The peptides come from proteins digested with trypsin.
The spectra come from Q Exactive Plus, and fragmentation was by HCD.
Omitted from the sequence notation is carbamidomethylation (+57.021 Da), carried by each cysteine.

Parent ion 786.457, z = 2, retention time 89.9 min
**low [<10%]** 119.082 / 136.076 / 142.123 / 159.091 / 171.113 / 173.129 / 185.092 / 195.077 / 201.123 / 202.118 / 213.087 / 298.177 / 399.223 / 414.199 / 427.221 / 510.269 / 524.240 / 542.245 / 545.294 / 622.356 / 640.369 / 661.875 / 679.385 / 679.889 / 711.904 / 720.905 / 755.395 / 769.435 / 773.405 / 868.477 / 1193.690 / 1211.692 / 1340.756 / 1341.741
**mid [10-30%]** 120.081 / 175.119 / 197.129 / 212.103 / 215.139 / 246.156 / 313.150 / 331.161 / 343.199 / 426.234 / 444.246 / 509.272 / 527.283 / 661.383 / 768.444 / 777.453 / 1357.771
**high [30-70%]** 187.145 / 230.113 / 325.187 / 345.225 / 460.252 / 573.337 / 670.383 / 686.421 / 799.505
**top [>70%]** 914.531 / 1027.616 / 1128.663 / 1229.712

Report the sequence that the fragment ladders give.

Precursor neutral mass is 1570.899 Da (m/z 786.457, charge state 2+).

Starting from water plus a proton (19.018), the y series reads from the C-terminus:
y1 175.119: +156.101 = R
y2 246.156: +71.037 = A
y3 345.225: +99.069 = V
y4 460.252: +115.027 = D
y5 573.337: +113.085 = L/I
y6 686.421: +113.084 = L/I
y7 799.505: +113.084 = L/I
y8 914.531: +115.026 = D
y9 1027.616: +113.085 = L/I
y10 1128.663: +101.047 = T
y11 1229.712: +101.049 = T
y12 1357.771: +128.059 = Q
Delta mass, final y ion to intact peptide (MH+): 214.14 = a gap (could be L/I + T, in either order)

The b ions, taken from the N-terminus, build up from a proton (1.007):
b2 215.139: +214.132 = a gap (could be L/I + T, in either order)
b3 343.199: +128.060 = Q
b4 444.246: +101.047 = T
b5 545.294: +101.048 = T
b7 773.405: +228.111 = a gap (could be D + L/I, or E + V, or M + P, in either order)

Together the steps give [gap 214.132]QTTLDLLLDVAR, with each open stretch written as its mass. L = Leu or Ile.

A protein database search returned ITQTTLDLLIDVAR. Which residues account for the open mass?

Gap 214.132 -> IT (214.132)
Calculated mass 1570.893 Da; observed 1570.899 Da.

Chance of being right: 99%
Fragment matches: 171.11 internal-VA; 175.12 y1; 187.15 a2; 197.13 b2-H2O; 202.12 internal-TQ-CO; 212.10 internal-TQ-H2O; 215.14 b2; 230.11 internal-TQ; 246.16 y2; 313.15 internal-TQT-H2O; 325.19 b3-H2O; 331.16 internal-TQT; 343.20 b3; 345.23 y3; 399.22 internal-IDVA; 426.23 b4-H2O; 427.22 b4-NH3; 444.25 b4; 460.25 y4; 527.28 b5-H2O; 545.29 b5; 573.34 y5; 640.37 b6-H2O; 670.38 y12-H2O^2; 679.39 y12^2; 679.89 y12^2+i; 686.42 y6; 720.91 y13-H2O^2; 755.40 b7-H2O; 773.41 b7; 777.45 p-H2O^2; 799.51 y7; 868.48 b8-H2O; 914.53 y8; 1027.62 y9; 1128.66 y10; 1211.69 y11-H2O; 1229.71 y11; 1357.77 y12